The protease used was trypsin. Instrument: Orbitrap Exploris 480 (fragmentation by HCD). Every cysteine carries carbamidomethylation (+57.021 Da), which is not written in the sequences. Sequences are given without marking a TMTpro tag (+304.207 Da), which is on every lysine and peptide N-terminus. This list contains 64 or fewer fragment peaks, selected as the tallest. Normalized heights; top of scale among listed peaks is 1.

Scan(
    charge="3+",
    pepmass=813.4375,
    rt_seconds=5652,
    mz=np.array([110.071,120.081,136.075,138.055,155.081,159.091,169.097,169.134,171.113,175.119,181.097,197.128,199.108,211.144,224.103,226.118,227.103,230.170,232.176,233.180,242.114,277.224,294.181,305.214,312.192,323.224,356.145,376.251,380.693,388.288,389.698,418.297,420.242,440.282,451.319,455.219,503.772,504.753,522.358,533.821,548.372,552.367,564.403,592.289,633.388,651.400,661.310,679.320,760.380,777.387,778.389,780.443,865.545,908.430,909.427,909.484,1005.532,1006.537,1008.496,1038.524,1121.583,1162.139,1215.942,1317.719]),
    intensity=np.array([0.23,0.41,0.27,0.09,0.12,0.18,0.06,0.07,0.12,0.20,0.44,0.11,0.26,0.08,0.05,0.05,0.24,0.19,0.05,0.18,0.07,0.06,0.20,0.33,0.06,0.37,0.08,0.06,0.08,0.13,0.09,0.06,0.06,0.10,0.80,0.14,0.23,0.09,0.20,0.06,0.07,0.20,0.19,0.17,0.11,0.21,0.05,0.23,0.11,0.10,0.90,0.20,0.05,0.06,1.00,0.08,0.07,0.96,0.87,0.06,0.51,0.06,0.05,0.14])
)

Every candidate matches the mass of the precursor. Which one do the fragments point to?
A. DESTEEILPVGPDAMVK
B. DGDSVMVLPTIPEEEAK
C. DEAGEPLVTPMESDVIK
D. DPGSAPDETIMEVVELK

Final answer: B, DGDSVMVLPTIPEEEAK. Ion matches (b and y): 2 for A, 15 for B, 4 for C and 3 for D.

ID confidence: 0.99
Peak assignments: int(PT-CO) at 171.113; int(PT-H2O) at 181.097; int(PT) at 199.108; int(LP) at 211.144; int(PE) at 227.103; int(LPT-H2O) at 294.181; whole tag at 305.214; int(LPT) at 312.192; int(PEE) at 356.145; b(1) at 420.242; y(1) at 451.319; y(6)^2 at 503.772; y(2) at 522.358; b(3) at 592.289; y(3)-H2O at 633.388; y(3) at 651.400; b(4)-H2O at 661.310; b(4) at 679.320; b(5)-H2O at 760.380; b(5) at 778.389; y(4) at 780.443; b(6) at 909.427; y(5) at 909.484; y(6) at 1006.537; b(7) at 1008.496; b(8) at 1121.583; y(9) at 1317.719